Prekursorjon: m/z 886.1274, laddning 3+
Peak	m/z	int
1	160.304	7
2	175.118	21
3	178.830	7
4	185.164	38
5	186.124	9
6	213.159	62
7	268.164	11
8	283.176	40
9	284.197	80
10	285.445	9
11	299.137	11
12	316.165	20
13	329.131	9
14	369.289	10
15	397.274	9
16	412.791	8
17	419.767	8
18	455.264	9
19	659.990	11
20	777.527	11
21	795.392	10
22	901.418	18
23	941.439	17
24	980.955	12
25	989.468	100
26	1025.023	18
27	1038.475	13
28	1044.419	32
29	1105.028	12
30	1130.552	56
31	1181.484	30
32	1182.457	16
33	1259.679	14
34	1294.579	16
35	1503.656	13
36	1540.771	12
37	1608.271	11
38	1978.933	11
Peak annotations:
175.118 → y1 +R
1044.419 → y8
1181.484 → y9 +H
1294.579 → y10 +L
989.468 → y16++
1130.552 → y19++ +PGK
213.159 → b2 +VL
284.197 → b3 +A
397.274 → b4 +L
980.955 → y16-NH3++
185.164 → a2
186.124 → internal GK
268.164 → internal LPG
283.176 → internal PGK
455.264 → internal PPFL
Possible peptides:
* VLALPGKPPFLTQLHSC[+57.0215]FQTMDR	high, 90%
Chemical formula: C120H190N32O32S2
Precursor error: -2.3 ppm
From protein: Protein kinase C beta type (PRKCB, P05771)
Position in protein: 393-415
Species: Homo sapiens
Neutral mass: 2655.360 Da
Order not shown by the fragments: V1-L2, P5-K7, P8-Q13, S16-D22

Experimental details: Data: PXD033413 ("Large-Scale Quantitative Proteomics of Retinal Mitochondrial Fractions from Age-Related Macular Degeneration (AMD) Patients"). The sample was sourced from Homo sapiens. Conditions of this sample: material: retinal pigment epithelium, organelle-enriched fraction; clinical group: early AMD (Minnesota Grading System stage 2). Cleavage enzyme: trypsin. For these measurements the instrument was Orbitrap Fusion Lumos.